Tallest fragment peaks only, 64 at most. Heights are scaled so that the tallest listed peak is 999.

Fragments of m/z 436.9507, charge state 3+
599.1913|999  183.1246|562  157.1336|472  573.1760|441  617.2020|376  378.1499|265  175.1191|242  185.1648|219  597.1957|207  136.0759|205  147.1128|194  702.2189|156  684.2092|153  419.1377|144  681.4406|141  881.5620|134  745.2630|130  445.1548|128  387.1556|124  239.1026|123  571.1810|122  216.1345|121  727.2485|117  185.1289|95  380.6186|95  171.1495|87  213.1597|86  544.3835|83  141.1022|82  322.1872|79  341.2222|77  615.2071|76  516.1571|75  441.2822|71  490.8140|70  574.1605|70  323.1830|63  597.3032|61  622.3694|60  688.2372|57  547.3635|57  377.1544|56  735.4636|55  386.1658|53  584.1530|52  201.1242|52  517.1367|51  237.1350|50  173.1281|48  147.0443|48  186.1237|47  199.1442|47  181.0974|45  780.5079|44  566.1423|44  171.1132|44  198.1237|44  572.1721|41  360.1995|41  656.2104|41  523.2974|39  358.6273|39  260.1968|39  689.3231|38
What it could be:
- SKLVTVHK[Carbamidomethyl]VLK (less likely, 35%)
Explained peaks: 147.1128 = y1+, 681.4406 = y5+, 881.5620 = y7+, 216.1345 = b2+, 544.3835 = y4+, 341.2222 = y5++, 441.2822 = y7++, 490.8140 = y8++, 547.3635 = y9++, 780.5079 = y6+, 198.1237 = b2-H2O+, 260.1968 = y2+

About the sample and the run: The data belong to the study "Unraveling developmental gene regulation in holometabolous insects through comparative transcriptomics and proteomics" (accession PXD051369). This one is from Bombyx mori. Sample conditions: material: whole animal; time: egg, freshly laid (white); stage: egg. Peptides were generated by digestion with trypsin. Setup: Orbitrap Exploris 480, HCD.